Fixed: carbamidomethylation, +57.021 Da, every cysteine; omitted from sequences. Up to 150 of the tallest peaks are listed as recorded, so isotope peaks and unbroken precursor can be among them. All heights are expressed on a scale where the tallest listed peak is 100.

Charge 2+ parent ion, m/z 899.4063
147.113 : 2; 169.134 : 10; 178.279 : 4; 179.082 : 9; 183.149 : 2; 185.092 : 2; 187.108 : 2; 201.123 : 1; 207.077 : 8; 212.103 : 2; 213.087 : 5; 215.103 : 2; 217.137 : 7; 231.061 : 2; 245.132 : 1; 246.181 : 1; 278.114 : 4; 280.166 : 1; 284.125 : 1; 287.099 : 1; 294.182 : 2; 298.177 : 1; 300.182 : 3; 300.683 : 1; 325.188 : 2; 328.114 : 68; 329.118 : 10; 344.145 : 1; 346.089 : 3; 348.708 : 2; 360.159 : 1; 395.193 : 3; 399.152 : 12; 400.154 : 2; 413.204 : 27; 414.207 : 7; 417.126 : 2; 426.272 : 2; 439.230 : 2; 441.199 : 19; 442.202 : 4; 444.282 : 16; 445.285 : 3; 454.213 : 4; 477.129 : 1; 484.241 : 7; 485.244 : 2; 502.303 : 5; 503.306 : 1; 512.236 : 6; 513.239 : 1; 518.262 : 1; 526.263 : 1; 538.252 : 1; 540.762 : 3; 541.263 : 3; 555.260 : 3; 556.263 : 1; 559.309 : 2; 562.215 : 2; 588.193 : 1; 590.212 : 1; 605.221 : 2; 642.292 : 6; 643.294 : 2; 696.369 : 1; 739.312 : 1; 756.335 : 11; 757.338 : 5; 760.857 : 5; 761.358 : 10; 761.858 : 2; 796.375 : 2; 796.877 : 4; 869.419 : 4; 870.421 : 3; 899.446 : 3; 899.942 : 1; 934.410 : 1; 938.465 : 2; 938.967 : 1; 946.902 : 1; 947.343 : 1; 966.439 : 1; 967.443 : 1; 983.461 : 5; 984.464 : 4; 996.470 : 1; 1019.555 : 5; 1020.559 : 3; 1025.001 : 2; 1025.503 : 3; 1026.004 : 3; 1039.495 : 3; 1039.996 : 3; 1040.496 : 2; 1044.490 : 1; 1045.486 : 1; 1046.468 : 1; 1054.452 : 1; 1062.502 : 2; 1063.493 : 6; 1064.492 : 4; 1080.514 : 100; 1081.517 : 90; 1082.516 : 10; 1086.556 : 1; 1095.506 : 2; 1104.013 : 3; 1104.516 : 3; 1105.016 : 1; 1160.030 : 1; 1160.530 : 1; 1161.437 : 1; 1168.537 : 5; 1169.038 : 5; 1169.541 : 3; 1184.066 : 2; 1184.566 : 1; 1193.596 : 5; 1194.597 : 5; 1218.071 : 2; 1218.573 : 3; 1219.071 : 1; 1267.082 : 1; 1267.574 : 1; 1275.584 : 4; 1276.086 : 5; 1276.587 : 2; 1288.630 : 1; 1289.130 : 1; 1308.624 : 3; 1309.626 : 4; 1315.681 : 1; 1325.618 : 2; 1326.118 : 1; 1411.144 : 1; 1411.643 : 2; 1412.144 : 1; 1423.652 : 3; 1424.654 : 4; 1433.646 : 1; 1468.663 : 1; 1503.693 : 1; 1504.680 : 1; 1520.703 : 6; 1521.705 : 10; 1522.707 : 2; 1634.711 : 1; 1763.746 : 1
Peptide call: [Carbamyl]-YAPDDIPNINSTCFK - strong
Mods: carbamylation on the N-terminus
Molecular formula: C78H116N20O27S
Error: -3.3 ppm
Share of listed intensity explained: 62%
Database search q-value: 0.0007
Source protein: Afadin (AFDN, P55196)
Location: 858-872
Organism: Homo sapiens
Observed mass: 1796.798 Da
Ions assigned: y9+ (1080.51), y9+ iso1 (1081.52), PDD internal (328.11), PDDI internal (441.20), APDD internal (399.15), y6+ (756.34), y9+ iso2 (1082.52), PDD internal iso1 (329.12), a1+ (179.08), b1+ (207.08), y9-NH3+ (1063.49), y13+ (1520.70), y5+ (642.29), y8+ (983.46), y10+ iso1 (1194.60), y10+ (1193.60), y13++ (760.86), y6+ iso1 (757.34), PDDI internal iso1 (442.20), y12+ iso1 (1424.65), b2+ (278.11), y3+ (454.21), y9-NH3+ iso1 (1064.49), y8+ iso1 (984.46), y7+ (869.42), y11+ iso1 (1309.63), y9++ (540.76), y11+ (1308.62), y4+ (555.26), y12+ (1423.65), y9++ iso1 (541.26), y7+ iso1 (870.42), y9-H2O+ (1062.50), y1+ (147.11), y5+ iso1 (643.29), y2+ (294.18), b5+ (605.22), IPN internal (325.19), y14++ (796.38), APDD internal iso1 (400.15), PNIN internal (439.23), y4+ iso1 (556.26), APD internal (284.13), y8-NH3+ (966.44), DDI internal (344.15), y6-NH3+ (739.31), y8-NH3+ iso1 (967.44), PDDIP internal (538.25), PNINS internal (526.26)

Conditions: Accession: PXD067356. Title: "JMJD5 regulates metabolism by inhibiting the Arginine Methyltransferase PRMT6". Organisms in this study: Homo sapiens and Mus musculus. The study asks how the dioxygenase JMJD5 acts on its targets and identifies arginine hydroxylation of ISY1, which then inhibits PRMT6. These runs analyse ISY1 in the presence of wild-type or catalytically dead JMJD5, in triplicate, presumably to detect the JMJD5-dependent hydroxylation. The sample: genotype: JMJD5 catalytically dead mutant. The protease here was trypsin. MS instrument: Orbitrap Fusion Lumos | fragmentation: HCD.